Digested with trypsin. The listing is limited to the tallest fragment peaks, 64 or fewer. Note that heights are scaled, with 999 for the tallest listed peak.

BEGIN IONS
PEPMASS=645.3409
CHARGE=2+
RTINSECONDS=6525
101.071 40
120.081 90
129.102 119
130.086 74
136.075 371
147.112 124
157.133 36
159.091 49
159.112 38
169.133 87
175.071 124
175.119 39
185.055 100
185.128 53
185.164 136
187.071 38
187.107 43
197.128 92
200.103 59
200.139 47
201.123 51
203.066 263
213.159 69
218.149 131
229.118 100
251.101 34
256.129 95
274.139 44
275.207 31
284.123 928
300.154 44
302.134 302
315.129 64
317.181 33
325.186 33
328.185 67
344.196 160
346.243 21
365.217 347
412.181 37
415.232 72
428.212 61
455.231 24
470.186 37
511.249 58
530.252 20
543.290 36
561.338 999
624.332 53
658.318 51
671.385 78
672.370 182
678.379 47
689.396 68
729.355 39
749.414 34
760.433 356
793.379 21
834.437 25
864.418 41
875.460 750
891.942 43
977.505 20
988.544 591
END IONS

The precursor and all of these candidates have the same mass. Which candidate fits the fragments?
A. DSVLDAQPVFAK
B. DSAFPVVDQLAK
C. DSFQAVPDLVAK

A fits best. Counting the matched b and y ions gives 10 for A, 3 for B and 3 for C.

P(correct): 0.99
Fragment matches: 101.07 Imm-Q, 120.08 Imm-F, 129.10 y1-H2O, 130.09 y1-NH3, 147.11 y1, 159.11 int(SV-CO), 169.13 int(PV-CO), 175.07 a2, 185.06 b2-H2O, 185.16 int(VL-CO), 187.07 int(DA), 187.11 int(SV), 197.13 int(PV), 200.10 int(AQ), 200.14 y2-H2O, 201.12 y2-NH3, 203.07 b2, 213.16 int(VL), 218.15 y2, 229.12 int(LD), 274.14 a3, 284.12 b3-H2O, 300.15 int(LDA), 302.13 b3, 315.13 int(DAQ), 325.19 int(QPV), 328.19 int(VLD), 344.20 int(PVF), 365.22 y3, 412.18 int(DAQP), 415.23 int(PVFA), 428.21 int(LDAQ), 561.34 y5, 672.37 y6-NH3, 689.40 y6, 760.43 y7, 875.46 y8, 988.54 y9